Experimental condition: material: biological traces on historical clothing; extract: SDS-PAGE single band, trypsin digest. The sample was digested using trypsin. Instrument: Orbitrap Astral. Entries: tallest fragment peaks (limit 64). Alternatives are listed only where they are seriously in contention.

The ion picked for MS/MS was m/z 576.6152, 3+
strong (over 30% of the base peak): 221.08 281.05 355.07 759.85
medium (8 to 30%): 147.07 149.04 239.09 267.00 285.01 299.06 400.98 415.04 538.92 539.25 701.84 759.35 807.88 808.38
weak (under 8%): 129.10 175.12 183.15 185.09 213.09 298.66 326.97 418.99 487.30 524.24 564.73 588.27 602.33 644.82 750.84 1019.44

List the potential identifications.
1) LPDNIRPC[Carbamidomethyl]C[Carbamidomethyl]DVVNR	99%

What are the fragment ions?
y1 +R 175.12
y4 +VVN 487.30
y5 +D 602.33
y8 +PC[Carbamidomethyl]C[Carbamidomethyl] 1019.44
y9++ +R 588.27
y10++ +I 644.82
y11++ +N 701.84
y12++ +D 759.35
y13++ +P 807.88
y13+++ 538.92
y12-NH3++ 750.84
a2 183.15
y13+++ isotope 539.25
y12++ isotope 759.85
y13++ isotope 808.38